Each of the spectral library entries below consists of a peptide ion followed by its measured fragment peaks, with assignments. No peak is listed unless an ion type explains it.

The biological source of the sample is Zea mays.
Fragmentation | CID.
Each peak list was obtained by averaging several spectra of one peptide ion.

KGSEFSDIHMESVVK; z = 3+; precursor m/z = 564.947
345.239 16 y3
415.208 34 y7^2+
471.749 32 y8^2+
501.229 46 b9^2+
559.264 45 parent-NH3^3+
566.754 31 b10^2+
618.275 25 b6-H2O
631.271 48 b11^2+
665.779 68 b12-H2O^2+
674.787 57 b12^2+
692.352 100 y6
701.809 22 y12-H2O^2+
715.318 51 b13-H2O^2+
724.321 29 b13^2+
733.305 19 b7-H2O
751.320 76 b7
773.854 25 b14^2+
782.859 38 y14^2+
829.409 60 y7
864.401 51 b8
942.486 17 y8
Assignment confidence: firm

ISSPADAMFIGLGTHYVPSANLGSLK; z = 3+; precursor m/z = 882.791
270.140 19 b3-H2O
571.264 13 b6
642.297 11 b7
722.372 12 y14^2+
787.064 100 y23^3+
807.424 27 y16^2+
816.074 78 y24^3+
863.965 16 y17^2+
864.467 20 y17^2+ iso1
876.778 15 parent-H2O^3+
880.925 11 b17^2+
886.485 55 y9
937.499 24 y18^2+
985.554 11 y10
1003.019 25 y19^2+
1038.538 20 y20^2+
1096.050 21 y21^2+
1131.568 13 y22^2+
1180.094 42 y23^2+
1223.609 17 y24^2+
1267.126 15 y25^2+
Assignment confidence: firm